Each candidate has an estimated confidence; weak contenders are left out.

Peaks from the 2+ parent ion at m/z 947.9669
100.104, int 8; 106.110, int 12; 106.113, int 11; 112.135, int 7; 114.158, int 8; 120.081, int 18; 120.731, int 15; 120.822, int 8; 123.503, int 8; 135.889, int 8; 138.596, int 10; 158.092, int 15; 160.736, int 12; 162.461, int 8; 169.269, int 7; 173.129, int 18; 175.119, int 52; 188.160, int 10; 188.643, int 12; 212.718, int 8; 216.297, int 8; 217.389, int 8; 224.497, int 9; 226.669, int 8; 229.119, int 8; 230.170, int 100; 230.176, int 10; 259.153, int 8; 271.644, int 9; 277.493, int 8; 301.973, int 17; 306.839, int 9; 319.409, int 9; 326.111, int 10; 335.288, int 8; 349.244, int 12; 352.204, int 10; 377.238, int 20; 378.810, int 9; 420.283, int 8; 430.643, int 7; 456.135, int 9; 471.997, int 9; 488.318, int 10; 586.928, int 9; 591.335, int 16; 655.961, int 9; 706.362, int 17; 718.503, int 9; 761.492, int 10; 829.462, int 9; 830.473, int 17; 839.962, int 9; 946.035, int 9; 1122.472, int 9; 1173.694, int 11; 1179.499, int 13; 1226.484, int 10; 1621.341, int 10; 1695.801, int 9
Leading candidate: [TMT6plex]-FVDDEDDGGVELTVR
Assignment confidence: very strong
Also possible: -
Modifications: a TMT 6/10/11-plex tag on the N-terminus
Elemental formula: C78[13C]4H128N19[15N]O31
Mass error: +1.8 ppm
Matched intensity: 40%
Backbone bonds with an ion: 8 of 14
Protein's organism: Drosophila melanogaster
Observed mass: 1893.919 Da
Peak assignments:
imm. F: 120.08
y1-NH3: 158.09
y1: 175.12
intact tag: 230.17
a1: 349.24
b1: 377.24
y4: 488.32
b3: 591.34
b4: 706.36
y8: 830.47
b8: 1122.47
b9: 1179.50

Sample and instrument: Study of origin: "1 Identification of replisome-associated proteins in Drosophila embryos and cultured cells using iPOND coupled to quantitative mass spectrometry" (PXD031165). The biological material was derived from Drosophila melanogaster. Sample conditions: material: whole embryos; time: 3-5 h after egg laying (post-MZT); extract: iPOND streptavidin pull-down of EdU-labelled nascent chromatin; multiplexed conditions: EdU pulse and thymidine chase replicates. Enzyme: trypsin. MS2 fragmentation method: HCD.